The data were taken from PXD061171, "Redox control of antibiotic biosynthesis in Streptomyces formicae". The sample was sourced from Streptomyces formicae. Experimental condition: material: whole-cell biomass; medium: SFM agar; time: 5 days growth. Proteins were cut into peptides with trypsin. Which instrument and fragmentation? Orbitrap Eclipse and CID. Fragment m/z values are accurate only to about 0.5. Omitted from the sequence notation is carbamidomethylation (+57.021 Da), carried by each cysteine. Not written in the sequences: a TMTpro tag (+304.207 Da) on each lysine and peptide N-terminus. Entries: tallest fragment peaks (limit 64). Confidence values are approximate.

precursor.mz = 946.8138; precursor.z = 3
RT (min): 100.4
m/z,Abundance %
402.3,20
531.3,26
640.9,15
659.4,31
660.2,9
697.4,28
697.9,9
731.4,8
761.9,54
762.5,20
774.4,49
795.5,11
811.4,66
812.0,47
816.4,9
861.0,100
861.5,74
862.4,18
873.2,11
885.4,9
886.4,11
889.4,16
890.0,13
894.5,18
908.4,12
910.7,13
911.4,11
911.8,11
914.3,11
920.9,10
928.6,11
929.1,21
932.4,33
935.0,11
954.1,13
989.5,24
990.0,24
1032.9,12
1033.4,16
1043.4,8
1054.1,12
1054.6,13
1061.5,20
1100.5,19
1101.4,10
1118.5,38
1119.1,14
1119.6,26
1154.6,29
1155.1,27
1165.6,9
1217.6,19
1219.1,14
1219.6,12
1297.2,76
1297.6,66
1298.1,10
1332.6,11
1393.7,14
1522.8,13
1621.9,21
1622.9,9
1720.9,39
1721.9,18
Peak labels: b12++ = 861.0 | b22++ = 1297.2 | y9+ = 861.5 | b11++ = 811.4 | b10++ = 761.9 | y8+ = 774.4 | b12+ = 1720.9 | y12+ = 1118.5 | y10+ = 932.4 | y7+ = 659.4 | b19++ = 1154.6 | y5+ = 531.3 | b15++ = 990.0 | b11+ = 1621.9 | y11+ = 1061.5 | y4+ = 402.3 | y13+ = 1217.6 | y12-H2O+ = 1100.5 | b12+ M+1 = 1721.9 | y9+ M+1 = 862.4 | b13++ = 889.4 | b18++ = 1119.1 | b20++ = 1219.1 | b9+ = 1393.7 | b10+ = 1522.8 | b14++ = 954.1 | b5+ = 908.4 | b16++ = 1032.9 | b4+ = 795.5 | b23++ = 1332.6 | y12-H2O+ M+1 = 1101.4 | b11+ M+1 = 1622.9 | b7+ = 1165.6 | y7+ M+1 = 660.2 | y11-H2O+ = 1043.4
Proposed peptide: TFLEIQEDIEVVGEASDGAEGVAR [0.99]
Explained intensity: 65%
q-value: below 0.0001
From protein: Putative two-component system response regulator (KY5_1705c, A0A291Q5G2)
Position in protein: 29-52
Observed mass: 2837.420 Da
Residues whose order the peaks leave open: T1-E4, Q6-E7, D8-I9, G21-V22